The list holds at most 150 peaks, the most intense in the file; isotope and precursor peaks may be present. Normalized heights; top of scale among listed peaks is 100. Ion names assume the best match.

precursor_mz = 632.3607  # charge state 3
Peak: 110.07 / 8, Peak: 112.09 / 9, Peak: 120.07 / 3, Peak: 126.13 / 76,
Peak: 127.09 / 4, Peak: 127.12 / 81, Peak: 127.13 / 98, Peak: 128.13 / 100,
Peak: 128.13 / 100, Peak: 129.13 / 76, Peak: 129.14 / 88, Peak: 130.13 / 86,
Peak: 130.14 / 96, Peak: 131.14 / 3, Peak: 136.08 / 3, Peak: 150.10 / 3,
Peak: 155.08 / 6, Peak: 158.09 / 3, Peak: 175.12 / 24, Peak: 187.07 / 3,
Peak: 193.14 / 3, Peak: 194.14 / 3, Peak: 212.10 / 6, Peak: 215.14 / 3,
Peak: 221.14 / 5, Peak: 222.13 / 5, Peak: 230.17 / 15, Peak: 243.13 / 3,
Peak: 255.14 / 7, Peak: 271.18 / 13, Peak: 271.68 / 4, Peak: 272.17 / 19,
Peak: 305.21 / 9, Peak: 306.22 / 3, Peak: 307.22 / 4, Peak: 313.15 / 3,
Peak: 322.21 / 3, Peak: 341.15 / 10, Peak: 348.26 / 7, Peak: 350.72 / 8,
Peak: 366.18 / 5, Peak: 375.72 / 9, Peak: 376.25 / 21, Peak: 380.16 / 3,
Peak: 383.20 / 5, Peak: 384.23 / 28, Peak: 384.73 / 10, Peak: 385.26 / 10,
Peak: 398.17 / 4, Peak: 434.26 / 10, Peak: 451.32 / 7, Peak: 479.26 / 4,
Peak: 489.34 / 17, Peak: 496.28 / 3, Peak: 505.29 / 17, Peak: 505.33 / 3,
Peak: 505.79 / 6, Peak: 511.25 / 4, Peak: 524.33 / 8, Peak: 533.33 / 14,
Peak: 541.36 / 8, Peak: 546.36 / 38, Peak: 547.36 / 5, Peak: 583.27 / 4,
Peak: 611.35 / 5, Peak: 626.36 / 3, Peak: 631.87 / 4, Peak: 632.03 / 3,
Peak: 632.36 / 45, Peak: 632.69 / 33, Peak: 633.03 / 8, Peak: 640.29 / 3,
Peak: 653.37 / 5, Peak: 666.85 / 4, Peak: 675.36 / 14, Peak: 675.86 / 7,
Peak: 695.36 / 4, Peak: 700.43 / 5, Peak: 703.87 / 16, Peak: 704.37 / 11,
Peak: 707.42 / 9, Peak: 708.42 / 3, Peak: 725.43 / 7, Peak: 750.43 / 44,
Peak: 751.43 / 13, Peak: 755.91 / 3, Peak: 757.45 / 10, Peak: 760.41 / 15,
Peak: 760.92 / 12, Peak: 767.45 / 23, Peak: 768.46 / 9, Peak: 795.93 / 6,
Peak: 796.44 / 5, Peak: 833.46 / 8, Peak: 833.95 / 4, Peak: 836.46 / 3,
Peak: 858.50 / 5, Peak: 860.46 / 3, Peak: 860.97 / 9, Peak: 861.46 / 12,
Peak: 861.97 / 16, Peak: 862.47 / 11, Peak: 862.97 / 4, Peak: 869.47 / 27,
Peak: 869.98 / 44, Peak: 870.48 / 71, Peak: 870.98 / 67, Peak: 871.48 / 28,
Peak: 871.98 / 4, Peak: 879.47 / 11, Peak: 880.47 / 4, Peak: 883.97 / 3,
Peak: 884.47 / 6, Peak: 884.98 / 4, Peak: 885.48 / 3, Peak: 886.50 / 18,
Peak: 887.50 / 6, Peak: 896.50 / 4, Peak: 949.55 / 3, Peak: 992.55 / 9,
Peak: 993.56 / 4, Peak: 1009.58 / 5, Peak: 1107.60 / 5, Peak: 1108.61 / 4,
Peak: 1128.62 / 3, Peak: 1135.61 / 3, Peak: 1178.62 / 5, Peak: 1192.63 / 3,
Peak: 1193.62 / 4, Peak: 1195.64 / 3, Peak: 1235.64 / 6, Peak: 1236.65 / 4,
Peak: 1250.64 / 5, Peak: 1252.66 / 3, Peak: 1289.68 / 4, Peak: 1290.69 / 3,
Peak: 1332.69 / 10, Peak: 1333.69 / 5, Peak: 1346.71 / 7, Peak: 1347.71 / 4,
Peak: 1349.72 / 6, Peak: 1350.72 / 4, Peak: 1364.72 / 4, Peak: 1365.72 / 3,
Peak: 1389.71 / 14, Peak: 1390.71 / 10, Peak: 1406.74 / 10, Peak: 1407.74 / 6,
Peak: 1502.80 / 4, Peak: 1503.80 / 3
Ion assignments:
- 112.09: R-NH3 immonium
- 126.13: reporter ion
- 127.09: GP-CO internal
- 127.12: reporter ion
- 127.13: reporter ion
- 128.13: reporter ion
- 128.13: reporter ion
- 129.13: reporter ion
- 129.14: reporter ion
- 130.13: reporter ion
- 130.14: reporter ion
- 131.14: reporter ion
- 155.08: GP internal
- 158.09: y1-NH3
- 175.12: y1
- 187.07: GE internal
- 212.10: GPG internal
- 215.14: EL-CO internal
- 243.13: EL internal
- 255.14: y2-NH3
- 271.18: y4²⁺
- 271.68: y4²⁺ iso1
- 272.17: y2
- 305.21: tag ion
- 341.15: PGGE internal
- 348.26: a1
- 375.72: y6-NH3²⁺
- 376.25: b1
- 383.20: PER internal
- 384.23: y6²⁺
- 384.73: y6²⁺ iso1
- 385.26: y3
- 489.34: b2
- 505.29: y8²⁺
- 505.79: y8²⁺ iso1
- 524.33: y4-NH3
- 541.36: y4
- 546.36: b3
- 547.36: b3 iso1
- 583.27: PGGELE internal
- 626.36: p-H2O³⁺
- 632.36: p³⁺
- 632.69: p³⁺ iso1
- 633.03: p³⁺ iso2
- 653.37: y5-NH3
- 666.85: y12-NH3²⁺
- 675.36: y12²⁺
- 675.86: y12²⁺ iso1
- 695.36: y13-NH3²⁺
- 700.43: b5
- 703.87: y13²⁺
- 704.37: y13²⁺ iso1
- 750.43: y6-NH3
- 751.43: y6-NH3 iso1
- 755.91: b12²⁺
- 757.45: b6
- 760.41: y14²⁺
- 760.92: y14²⁺ iso1
- 767.45: y6
- 768.46: y6 iso1
- 858.50: a7
- 879.47: y7-NH3
- 880.47: y7-NH3 iso1
- 886.50: b7
- 887.50: b7 iso1
- 896.50: y7
- 992.55: y8-NH3
- 993.56: y8-NH3 iso1
- 1009.58: y8
- 1128.62: b9
- 1178.62: y10-NH3
- 1195.64: y10
- 1235.64: y11-NH3
- 1236.65: y11-NH3 iso1
- 1252.66: y11
- 1332.69: y12-NH3
- 1333.69: y12-NH3 iso1
- 1349.72: y12
- 1350.72: y12 iso1
- 1389.71: y13-NH3
- 1390.71: y13-NH3 iso1
- 1406.74: y13
- 1407.74: y13 iso1
- 1502.80: y14-NH3
- 1503.80: y14-NH3 iso1
Interpretation: (tmtpro)-ALGPGGELEPERLPR
Match confidence: near certain
Modifications: a TMTpro tag on the N-terminus
Formula: C77[13C]7H140N22[15N]2O25
Calculated monoisotopic mass: 1894.0597 Da
Backbone bonds with an ion: 13 of 14
Protein match: Vacuolar ATPase assembly protein VMA12 (VMA12, Q8N511)
Residues: 14-28
Measured neutral mass: 1894.060 Da
Order not shown by the fragments: P10-E11

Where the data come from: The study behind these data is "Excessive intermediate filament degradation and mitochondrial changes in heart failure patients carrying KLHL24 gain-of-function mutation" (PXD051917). This one is from Homo sapiens. The peptides result from digestion with trypsin. Mass spectrometer: Orbitrap Exploris 480. Fragmentation method: HCD.